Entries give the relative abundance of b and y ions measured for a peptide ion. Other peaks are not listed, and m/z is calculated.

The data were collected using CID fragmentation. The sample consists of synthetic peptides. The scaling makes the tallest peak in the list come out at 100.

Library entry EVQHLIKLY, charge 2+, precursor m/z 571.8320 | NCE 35
182.081 19 y1
247.622 3 b4²⁺
295.165 18 y2
357.177 2 b3
393.747 3 y6²⁺
423.260 21 y3
424.753 11 b7²⁺
457.777 5 y7²⁺
481.295 100 b8²⁺
494.236 6 b4
507.311 4 y8²⁺
536.344 16 y4
607.320 15 b5
649.428 5 y5
720.404 30 b6
786.487 11 y6
848.499 18 b7
914.546 3 y7
961.583 13 b8
1013.614 3 y8

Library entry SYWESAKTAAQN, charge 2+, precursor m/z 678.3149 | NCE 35
251.103 1 b2
261.119 2 y2
332.156 5 y3
403.194 2 y4
437.182 3 b3
460.228 5 y9²⁺
504.241 6 y5
548.259 4 b10²⁺
553.267 25 y10²⁺
566.225 6 b4
612.288 100 b11²⁺
632.336 10 y6
634.799 2 y11²⁺
653.257 4 b5
703.373 6 y7
724.294 7 b6
790.405 11 y8
852.389 3 b7
919.448 6 y9
953.436 4 b8
1024.473 13 b9
1095.510 11 b10
1105.527 3 y10
1223.569 6 b11

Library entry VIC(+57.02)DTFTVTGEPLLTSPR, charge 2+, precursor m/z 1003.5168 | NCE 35
359.204 10 y3
460.251 10 y4
488.217 2 b4
573.336 8 y5
589.265 3 b5
736.333 8 b6
783.472 81 y7
837.381 6 b7
897.441 7 y16²⁺
912.515 16 y8
936.450 22 b8
969.536 55 y9
1037.497 8 b9
1070.584 100 y10
1094.519 3 b10
1169.652 18 y11
1223.561 26 b11
1270.700 26 y12
1417.769 8 y13
1433.698 3 b13
1518.816 2 y14
1546.782 7 b14
1633.843 2 y15
1647.830 8 b15
1734.862 2 b16

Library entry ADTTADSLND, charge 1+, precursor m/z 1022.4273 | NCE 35
389.167 6 b4
460.204 10 b5
563.231 10 y5
575.231 14 b6
634.268 11 y6
662.263 25 b7
735.316 14 y7
775.347 100 b8
836.363 10 y8
889.390 75 b9

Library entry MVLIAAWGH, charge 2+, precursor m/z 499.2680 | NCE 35
156.077 1 y1
213.098 3 y2
231.116 35 b2
344.200 31 b3
384.214 12 y7²⁺
399.178 16 y3
433.748 2 y8²⁺
457.284 28 b4
470.215 34 y4
528.321 16 b5
541.252 71 y5
599.359 11 b6
654.336 42 y6
767.420 100 y7
785.438 4 b7
866.488 5 y8

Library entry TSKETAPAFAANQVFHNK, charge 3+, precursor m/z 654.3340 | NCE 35
261.156 11 y2
317.182 5 b3
358.185 1 b7²⁺
386.709 1 y6²⁺
393.703 4 b8²⁺
398.215 13 y3
443.730 6 y7²⁺
446.225 16 b4
467.237 8 b9²⁺
479.249 8 y8²⁺
502.756 7 b10²⁺
514.767 7 y9²⁺
538.275 2 b11²⁺
545.283 27 y4
547.272 5 b5
588.301 6 y10²⁺
595.296 3 b12²⁺
618.309 19 b6
623.820 3 y11²⁺
644.352 20 y5
672.346 23 y12²⁺
707.865 22 y13²⁺
708.859 8 b14²⁺
758.389 62 y14²⁺
772.410 7 y6
782.394 3 b15²⁺
786.399 11 b8
822.910 100 y15²⁺
850.923 23 b16²⁺
886.453 34 y7
907.945 11 b17²⁺
930.474 2 y17²⁺
933.468 7 b9
957.490 15 y8
1004.505 6 b10
1028.527 9 y9
1075.542 3 b11
1175.596 2 y10

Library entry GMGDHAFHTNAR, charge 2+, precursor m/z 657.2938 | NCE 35
246.156 5 y2
360.199 9 y3
361.118 3 b4
408.709 2 y7²⁺
427.174 1 b8²⁺
461.247 38 y4
477.698 100 b9²⁺
498.177 28 b5
534.752 10 y9²⁺
563.263 41 y10²⁺
569.214 46 b6
570.238 12 b11²⁺
598.306 80 y5
628.783 9 y11²⁺
716.282 38 b7
745.374 98 y6
816.411 76 y7
853.341 24 b8
953.470 17 y8
954.389 14 b9
1068.497 6 y9
1125.518 5 y10
1139.469 8 b11

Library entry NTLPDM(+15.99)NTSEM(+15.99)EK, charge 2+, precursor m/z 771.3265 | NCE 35
329.182 8 b3
423.191 2 y3
552.233 1 y4
607.239 69 y10²⁺
639.265 3 y5
663.781 61 y11²⁺
714.305 3 y12²⁺
740.313 3 y6
854.356 2 y7
1001.391 5 y8
1116.418 2 y9
1213.471 100 y10
1326.555 4 y11

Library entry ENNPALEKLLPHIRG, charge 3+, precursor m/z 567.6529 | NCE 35
173.116 2 y3²⁺
232.140 1 y2
241.645 8 y4²⁺
244.093 4 b2
290.172 37 y5²⁺
345.224 6 y3
346.714 10 y6²⁺
358.136 3 b3
403.256 4 y7²⁺
448.727 22 b8²⁺
455.188 5 b4
467.303 12 y8²⁺
482.283 12 y4
505.269 4 b9²⁺
526.226 3 b5
531.825 17 y9²⁺
561.811 5 b10²⁺
579.336 100 y5
588.367 15 y10²⁺
623.885 8 y11²⁺
639.310 1 b6
672.411 31 y12²⁺
678.867 4 b12²⁺
692.420 8 y6
729.433 29 y13²⁺
735.409 2 b13²⁺
768.352 3 b7
786.454 3 y14²⁺
805.504 3 y7
813.460 2 b14²⁺
896.447 1 b8
1009.531 2 b9
1122.615 2 b10

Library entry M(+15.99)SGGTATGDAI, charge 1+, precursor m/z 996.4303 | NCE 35
450.165 12 b5
476.235 10 y5
521.202 20 b6
547.272 15 y6
622.250 10 b7
648.320 10 y7
679.272 7 b8
705.341 7 y8
762.363 37 y9
794.299 100 b9
849.395 12 y10
865.336 98 b10

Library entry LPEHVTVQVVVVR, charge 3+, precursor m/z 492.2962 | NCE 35
175.119 4 y1
211.144 2 b2
236.666 10 y4²⁺
274.187 18 y2
286.200 6 y5²⁺
339.184 4 b6²⁺
340.187 1 b3
350.229 17 y6²⁺
373.256 65 y3
388.719 16 b7²⁺
399.763 12 y7²⁺
450.287 5 y8²⁺
452.748 66 b8²⁺
472.324 100 y4
477.246 2 b4
502.282 26 b9²⁺
551.816 19 b10²⁺
568.351 1 y10²⁺
571.393 76 y5
576.314 8 b5
601.351 6 b11²⁺
632.872 4 y11²⁺
650.885 2 b12²⁺
677.362 11 b6
681.399 21 y12²⁺
699.451 24 y6
776.430 23 b7
798.520 2 y7
904.489 17 b8
1003.557 9 b9